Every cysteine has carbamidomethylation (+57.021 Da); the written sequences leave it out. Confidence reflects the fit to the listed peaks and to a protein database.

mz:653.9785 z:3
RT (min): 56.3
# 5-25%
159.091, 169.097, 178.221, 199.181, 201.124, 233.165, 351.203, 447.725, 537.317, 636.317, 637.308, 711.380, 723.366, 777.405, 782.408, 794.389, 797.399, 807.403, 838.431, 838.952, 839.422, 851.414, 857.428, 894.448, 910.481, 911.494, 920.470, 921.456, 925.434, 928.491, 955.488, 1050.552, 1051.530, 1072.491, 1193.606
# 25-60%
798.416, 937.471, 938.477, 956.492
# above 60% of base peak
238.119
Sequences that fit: unidentified
Precursor neutral mass: 1958.914 Da

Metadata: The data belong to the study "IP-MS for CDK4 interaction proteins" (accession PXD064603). This one is from Homo sapiens. Recorded for this sample: strain: HEK-293T; material: cells; genotype: Flag-CDK4 overexpression; treatment: anti-Flag immunoprecipitation; time: 48 h after transfection; extract: Flag M2-agarose pull-down, SDS-PAGE. The proteins underwent trypsin digestion. Note that the data were acquired on Orbitrap Fusion Lumos with HCD fragmentation.